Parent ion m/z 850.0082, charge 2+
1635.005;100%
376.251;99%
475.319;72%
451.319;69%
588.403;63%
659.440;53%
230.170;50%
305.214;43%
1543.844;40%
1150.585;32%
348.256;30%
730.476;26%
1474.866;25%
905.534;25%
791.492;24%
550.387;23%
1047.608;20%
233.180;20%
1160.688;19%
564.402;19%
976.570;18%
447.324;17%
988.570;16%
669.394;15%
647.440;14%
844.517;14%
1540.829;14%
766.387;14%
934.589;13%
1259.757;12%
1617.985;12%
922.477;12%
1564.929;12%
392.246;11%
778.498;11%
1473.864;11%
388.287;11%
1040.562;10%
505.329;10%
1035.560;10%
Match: [+304.2071]-AVLAANGSM[+15.9949]LK[+304.2071] 99%
Monoisotopic mass: 1697.9995 Da | Precursor mass error: +1.4 ppm | Share of listed intensity explained: 60% | Measured neutral mass: 1698.002 Da | Order not shown by the fragments: G7-S8
Ions assigned: 305.21 intact tag, 348.26 a_1, 376.25 b_1, 447.32 a_2, 451.32 y_1, 475.32 b_2, 564.40 y_2, 588.40 b_3, 647.44 y_3-CH4SO, 659.44 b_4, 730.48 b_5, 791.49 y_5-CH4SO, 844.52 b_6, 905.53 y_6-CH4SO, 976.57 y_7-CH4SO, 988.57 b_8, 1040.56 y_7, 1047.61 y_8-CH4SO, 1160.69 y_9-CH4SO, 1259.76 y_10-CH4SO

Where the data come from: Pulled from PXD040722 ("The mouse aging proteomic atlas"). The sample was prepared from Mus musculus. The sample: strain: C57BL/6J; genotype: wild type; mixed in run: ages 6, 15, 24 and 30 months. For digestion, trypsin was used. Instrument | Orbitrap Fusion Lumos.